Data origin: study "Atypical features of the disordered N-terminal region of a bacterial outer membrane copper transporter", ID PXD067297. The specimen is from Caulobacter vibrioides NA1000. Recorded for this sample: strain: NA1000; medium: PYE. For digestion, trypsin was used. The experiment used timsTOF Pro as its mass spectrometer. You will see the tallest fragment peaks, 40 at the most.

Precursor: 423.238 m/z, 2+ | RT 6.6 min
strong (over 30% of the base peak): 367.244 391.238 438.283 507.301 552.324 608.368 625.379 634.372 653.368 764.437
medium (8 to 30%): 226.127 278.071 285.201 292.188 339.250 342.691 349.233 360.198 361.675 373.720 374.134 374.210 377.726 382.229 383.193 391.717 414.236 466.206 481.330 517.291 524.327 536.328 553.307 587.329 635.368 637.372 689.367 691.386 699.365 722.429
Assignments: {"y6": 689.37, "b3 +RPL": 367.24, "b4 +A": 438.28, "b5 +N": 552.32, "b6 +M[+15.9949]": 699.37, "b3-H2O": 349.23, "b6-CH4SO": 635.37, "a3": 339.25, "a5": 524.33, "p-CH4SO++": 391.24, "p-H2O++": 414.24}
Likeliest peptide: RPLANM[+15.9949]K
Probability: 98%
Also possible: none
Calculated mass: 844.4589 Da
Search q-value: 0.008
Protein match: Multicopper oxidase PcoA (CCNA_01015, A0A0H3C598)
Location: 354-360
Protein's organism: Caulobacter vibrioides
Stretches of unproven order: P2-L3